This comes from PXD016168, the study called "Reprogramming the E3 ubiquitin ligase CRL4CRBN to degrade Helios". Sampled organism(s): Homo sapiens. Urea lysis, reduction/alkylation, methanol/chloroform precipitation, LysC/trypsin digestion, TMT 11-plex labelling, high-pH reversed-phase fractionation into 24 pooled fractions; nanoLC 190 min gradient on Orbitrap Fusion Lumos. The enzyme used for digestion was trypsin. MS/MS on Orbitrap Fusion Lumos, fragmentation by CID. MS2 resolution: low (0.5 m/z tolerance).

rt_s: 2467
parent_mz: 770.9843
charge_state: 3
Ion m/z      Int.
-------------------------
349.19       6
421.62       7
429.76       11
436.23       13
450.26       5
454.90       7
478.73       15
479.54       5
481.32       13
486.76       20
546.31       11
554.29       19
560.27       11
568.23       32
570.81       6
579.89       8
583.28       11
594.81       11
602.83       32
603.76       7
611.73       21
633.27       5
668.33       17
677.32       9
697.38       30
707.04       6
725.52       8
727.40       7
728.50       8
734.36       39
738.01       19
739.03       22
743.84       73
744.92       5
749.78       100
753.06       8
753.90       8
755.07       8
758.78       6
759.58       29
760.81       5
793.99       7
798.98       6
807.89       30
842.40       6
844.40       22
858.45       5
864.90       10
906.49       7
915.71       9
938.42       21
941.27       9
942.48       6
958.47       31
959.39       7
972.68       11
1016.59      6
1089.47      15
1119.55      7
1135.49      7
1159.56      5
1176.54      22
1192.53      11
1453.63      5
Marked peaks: y3 at 349.19, b6++ at 429.76, y4 at 436.23, b3 at 481.32, b8++ at 486.76, b9++ at 568.23, y10-H2O++ at 579.89, y5 at 583.28, b10-H2O++ at 602.83, b10++ at 611.73, b11-H2O++ at 668.33, b11++ at 677.32, y6 at 697.38, b12-H2O++ at 725.52, y13++ at 727.40, b12++ at 734.36, b13-H2O++ at 798.98, b13++ at 807.89, y15++ at 842.40, y7 at 844.40, b6 at 858.45, b14++ at 864.90, y16++ at 915.71, b15++ at 938.42, y8 at 958.47, y8 isotope at 959.39, b17-H2O++ at 1016.59, y9 at 1089.47, b9 at 1135.49, y10-NH3 at 1159.56, y10 at 1176.54, y13 at 1453.63
Peptide: (tmt)-GGHM(ox)DDGGYSMNFNM(ox)SSSR [98%]
Modifications: a TMT 6/10/11-plex tag on the N-terminus, oxidation on M4 and oxidation on M15
Elemental formula: C89[13C]4H140N27[15N]O35S3
Mass error: +0.4 ppm
Matched intensity: 51%
Backbone bonds with an ion: 12 of 18